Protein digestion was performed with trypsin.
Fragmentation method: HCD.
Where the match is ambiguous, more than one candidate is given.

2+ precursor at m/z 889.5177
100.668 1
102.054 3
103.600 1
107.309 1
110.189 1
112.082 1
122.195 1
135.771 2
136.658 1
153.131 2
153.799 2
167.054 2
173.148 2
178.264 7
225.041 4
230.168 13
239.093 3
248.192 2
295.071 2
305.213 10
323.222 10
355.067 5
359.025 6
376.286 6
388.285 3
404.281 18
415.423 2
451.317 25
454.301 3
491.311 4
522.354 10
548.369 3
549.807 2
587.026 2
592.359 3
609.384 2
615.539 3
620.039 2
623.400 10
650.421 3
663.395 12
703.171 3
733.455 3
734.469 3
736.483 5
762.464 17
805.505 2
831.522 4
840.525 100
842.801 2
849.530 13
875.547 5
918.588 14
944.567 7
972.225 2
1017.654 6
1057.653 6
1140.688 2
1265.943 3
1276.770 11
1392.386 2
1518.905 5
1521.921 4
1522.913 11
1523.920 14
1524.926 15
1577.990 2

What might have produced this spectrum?
(tmtpro)-VSTAVLS(ph)ITAK(tmtpro) - confident

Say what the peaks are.
mz,ion
305.213,cleaved tag
376.286,a1
404.281,b1
451.317,y1
491.311,b2
522.354,y2
549.807,y7-NH3^2
592.359,b3
623.400,y3
663.395,b4
734.469,a5
736.483,y4
762.464,b5
805.505,y5-H3PO4
840.525,precursor-H3PO4^2
875.547,b6
918.588,y6-H3PO4
944.567,b7-H3PO4
1017.654,y7-H3PO4
1057.653,b8-H3PO4
1276.770,y10-H3PO4

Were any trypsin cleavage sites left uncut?
Missed sites: 0.

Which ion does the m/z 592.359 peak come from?
m/z 592.359 = b3; the first 3 residues (VST), charge 1+.